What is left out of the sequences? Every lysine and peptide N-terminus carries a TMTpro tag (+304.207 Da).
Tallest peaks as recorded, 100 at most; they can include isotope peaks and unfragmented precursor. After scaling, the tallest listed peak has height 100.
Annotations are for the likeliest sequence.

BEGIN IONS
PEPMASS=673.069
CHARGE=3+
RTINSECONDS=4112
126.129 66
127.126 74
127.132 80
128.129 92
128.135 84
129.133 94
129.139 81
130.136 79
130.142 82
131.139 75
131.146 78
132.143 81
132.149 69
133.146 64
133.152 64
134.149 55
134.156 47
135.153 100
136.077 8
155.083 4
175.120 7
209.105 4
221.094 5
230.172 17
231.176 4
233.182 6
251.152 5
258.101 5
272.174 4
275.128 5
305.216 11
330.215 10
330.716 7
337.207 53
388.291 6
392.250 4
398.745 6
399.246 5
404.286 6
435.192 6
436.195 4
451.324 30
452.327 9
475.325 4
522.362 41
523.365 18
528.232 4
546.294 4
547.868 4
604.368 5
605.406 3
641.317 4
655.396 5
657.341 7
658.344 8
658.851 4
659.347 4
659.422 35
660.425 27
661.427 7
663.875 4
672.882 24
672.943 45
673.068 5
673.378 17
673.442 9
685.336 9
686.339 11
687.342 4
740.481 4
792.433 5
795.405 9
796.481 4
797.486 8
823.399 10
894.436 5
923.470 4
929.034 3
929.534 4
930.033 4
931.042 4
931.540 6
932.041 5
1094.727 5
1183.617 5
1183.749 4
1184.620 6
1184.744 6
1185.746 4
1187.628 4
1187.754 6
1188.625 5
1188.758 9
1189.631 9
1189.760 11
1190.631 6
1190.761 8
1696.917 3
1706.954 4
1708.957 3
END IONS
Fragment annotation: tag reporter at 126.129, tag reporter at 127.126, tag reporter at 127.132, tag reporter at 128.129, tag reporter at 128.135, tag reporter at 129.133, tag reporter at 129.139, tag reporter at 130.136, tag reporter at 130.142, tag reporter at 131.139, tag reporter at 131.146, tag reporter at 132.143, tag reporter at 132.149, tag reporter at 133.146, tag reporter at 133.152, tag reporter at 134.149, tag reporter at 134.156, tag reporter at 135.153, tag ion at 305.216, b1 at 404.286, y1 at 451.324, y1 13C at 452.327, b2 at 475.325, y4(2+) at 547.868, b3 at 604.368, parent(3+) at 673.068, b5 at 792.433, b6 at 923.470, y4 at 1094.727
Candidates, best first:
1. VAEMGMPNKK (90%)
PTMs: only the fixed ones | Molecular formula: C70[13C]21H156N16[15N]6O23S2 | Bond coverage: 6 of 9 | From protein: Centriolar coiled-coil protein of 110 kDa (Ccp110, Q7TSH4) | Species: Mus musculus | Neutral mass: 2016.185 Da

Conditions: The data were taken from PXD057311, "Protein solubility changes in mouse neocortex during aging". Sample species: Mus musculus. The peptides come from proteins digested with trypsin. MS instrument: Orbitrap Exploris 480 | fragmentation: HCD.